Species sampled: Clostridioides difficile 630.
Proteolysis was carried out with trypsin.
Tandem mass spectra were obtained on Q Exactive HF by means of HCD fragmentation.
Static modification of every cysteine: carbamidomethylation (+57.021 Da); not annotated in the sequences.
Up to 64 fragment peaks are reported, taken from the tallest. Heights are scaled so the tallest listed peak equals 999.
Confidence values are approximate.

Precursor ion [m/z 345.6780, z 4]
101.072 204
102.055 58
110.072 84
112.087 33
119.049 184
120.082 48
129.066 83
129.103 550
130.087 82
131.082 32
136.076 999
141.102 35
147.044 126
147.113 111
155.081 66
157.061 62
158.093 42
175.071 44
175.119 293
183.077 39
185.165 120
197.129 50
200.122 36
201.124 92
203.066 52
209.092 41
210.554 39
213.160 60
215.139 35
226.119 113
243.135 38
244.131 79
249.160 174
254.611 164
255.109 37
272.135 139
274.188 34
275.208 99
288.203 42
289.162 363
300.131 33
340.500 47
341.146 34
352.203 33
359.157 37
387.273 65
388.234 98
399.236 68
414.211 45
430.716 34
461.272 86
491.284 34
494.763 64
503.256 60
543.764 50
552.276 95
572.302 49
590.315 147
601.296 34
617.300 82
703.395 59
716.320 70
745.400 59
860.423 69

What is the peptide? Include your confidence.
#1 YIDKDKNDVNR, 0.99

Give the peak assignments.
175.12 y1+, 289.16 y2+, 388.23 y3+, 503.26 y4+, 617.30 y5+, 745.40 y6+, 860.42 y7+, 430.72 y7++, 494.76 y8++, 552.28 y9++, 158.09 y1-NH3+, 272.14 y2-NH3+, 543.76 y9-NH3++, 249.16 a2+, 244.13 int DK, 359.16 int DKD, 112.09 immonium R-NH3, 136.08 immonium Y

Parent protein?
Nuclease SbcCD subunit C (sbcC, Q18AP3), residues 463 to 473.